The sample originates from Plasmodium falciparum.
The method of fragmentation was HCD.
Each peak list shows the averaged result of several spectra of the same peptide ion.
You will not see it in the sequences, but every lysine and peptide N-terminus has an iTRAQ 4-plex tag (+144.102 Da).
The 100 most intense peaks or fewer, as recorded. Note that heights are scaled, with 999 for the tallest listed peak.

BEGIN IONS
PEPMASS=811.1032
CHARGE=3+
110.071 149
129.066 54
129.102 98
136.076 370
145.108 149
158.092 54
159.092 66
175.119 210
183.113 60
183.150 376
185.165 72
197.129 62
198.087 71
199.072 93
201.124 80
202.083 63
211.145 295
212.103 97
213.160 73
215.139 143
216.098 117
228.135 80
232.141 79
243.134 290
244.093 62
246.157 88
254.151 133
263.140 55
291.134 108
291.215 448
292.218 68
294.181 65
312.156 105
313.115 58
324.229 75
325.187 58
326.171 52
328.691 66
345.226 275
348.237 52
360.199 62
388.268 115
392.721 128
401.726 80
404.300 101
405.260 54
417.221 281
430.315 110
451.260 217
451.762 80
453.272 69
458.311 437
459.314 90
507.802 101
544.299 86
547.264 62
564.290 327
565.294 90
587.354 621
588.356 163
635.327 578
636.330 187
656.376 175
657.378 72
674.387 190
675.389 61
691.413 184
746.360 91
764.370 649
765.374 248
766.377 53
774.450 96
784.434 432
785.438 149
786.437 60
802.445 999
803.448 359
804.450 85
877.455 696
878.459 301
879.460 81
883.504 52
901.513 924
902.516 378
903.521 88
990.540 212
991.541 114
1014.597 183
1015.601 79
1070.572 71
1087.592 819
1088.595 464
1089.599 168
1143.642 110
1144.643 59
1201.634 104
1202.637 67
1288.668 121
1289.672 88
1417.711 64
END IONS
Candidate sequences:
#1 SLIESQVLESNPLLEAFGNAR (firm, 99%)
Modifications: only the fixed ones
Peak assignments: [(175.119, "y1"), (246.157, "y2"), (360.199, "y3"), (417.221, "y4"), (564.290, "y5"), (635.327, "y6"), (764.370, "y7"), (877.455, "y8"), (990.540, "y9"), (1087.592, "y10"), (544.299, "y10++"), (1201.634, "y11"), (1288.668, "y12"), (1417.711, "y13"), (232.141, "b1"), (345.226, "b2"), (458.311, "b3"), (587.354, "b4"), (674.387, "b5"), (802.445, "b6"), (901.513, "b7"), (1014.597, "b8"), (1143.642, "b9"), (158.092, "y1-NH3"), (547.264, "y5-NH3"), (746.360, "y7-H2O"), (1070.572, "y10-NH3"), (656.376, "b5-H2O"), (784.434, "b6-H2O"), (883.504, "b7-H2O"), (430.315, "a3"), (774.450, "a6"), (183.150, "internal-PL-CO"), (185.165, "internal-VL-CO"), (198.087, "internal-SQ-H2O"), (202.083, "internal-SN"), (211.145, "internal-PL"), (212.103, "internal-NP"), (213.160, "internal-VL"), (215.139, "internal-IE-CO"), (216.098, "internal-SQ"), (228.135, "internal-QV"), (243.134, "internal-IE"), (324.229, "internal-PLL"), (325.187, "internal-NPL"), (453.272, "internal-PLLE"), (145.108, "tag ion"), (459.314, "b3 13C"), (565.294, "y5 13C"), (588.356, "b4 13C"), (636.330, "y6 13C"), (657.378, "b5-H2O 13C"), (675.389, "b5 13C"), (765.374, "y7 13C"), (766.377, "y7 13C2"), (785.438, "b6-H2O 13C"), (786.437, "b6-H2O 13C2"), (803.448, "b6 13C"), (804.450, "b6 13C2"), (878.459, "y8 13C"), (879.460, "y8 13C2"), (902.516, "b7 13C"), (903.521, "b7 13C2"), (991.541, "y9 13C"), (1015.601, "b8 13C"), (1088.595, "y10 13C"), (1089.599, "y10 13C2"), (1144.643, "b9 13C"), (1202.637, "y11 13C"), (1289.672, "y12 13C")]